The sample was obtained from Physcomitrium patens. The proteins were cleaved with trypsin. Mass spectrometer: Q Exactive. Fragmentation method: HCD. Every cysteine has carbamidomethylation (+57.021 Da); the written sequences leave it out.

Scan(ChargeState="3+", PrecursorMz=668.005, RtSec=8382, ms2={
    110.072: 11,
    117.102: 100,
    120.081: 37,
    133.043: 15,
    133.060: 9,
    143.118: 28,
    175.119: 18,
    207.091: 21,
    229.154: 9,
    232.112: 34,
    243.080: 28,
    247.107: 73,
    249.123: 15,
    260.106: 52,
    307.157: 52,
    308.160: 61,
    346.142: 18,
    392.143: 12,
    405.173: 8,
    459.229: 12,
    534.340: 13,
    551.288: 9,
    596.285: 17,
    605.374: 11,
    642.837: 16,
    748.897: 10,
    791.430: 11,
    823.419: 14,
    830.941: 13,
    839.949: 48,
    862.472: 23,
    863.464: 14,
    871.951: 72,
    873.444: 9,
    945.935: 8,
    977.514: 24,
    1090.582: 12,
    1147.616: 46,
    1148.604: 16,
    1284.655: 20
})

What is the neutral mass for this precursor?
Multiplying (m/z − 1.00728) by 3 gives a neutral mass of 2000.993 Da.

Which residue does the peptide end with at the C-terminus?
Arginine (R).

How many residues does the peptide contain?
Its length is 18 residues.

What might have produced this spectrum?
VCPTM(ox)LHGLDAGEAFIVR
Match confidence: confident

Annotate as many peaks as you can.
110.072 -> Imm-H | 120.081 -> Imm-F | 133.043 -> Imm-C(cam) | 175.119 -> y1 | 232.112 -> a2 | 260.106 -> b2 | 346.142 -> int. PTM(ox) | 405.173 -> int. GEAF | 459.229 -> int. PTM(ox)L | 534.340 -> y4 | 596.285 -> int. PTM(ox)LH | 605.374 -> y5 | 642.837 -> y12++ | 791.430 -> y7 | 823.419 -> y15++ | 839.949 -> y16-CH4SO++ | 862.472 -> y8 | 871.951 -> y16++ | 977.514 -> y9 | 1090.582 -> y10 | 1147.616 -> y11 | 1284.655 -> y12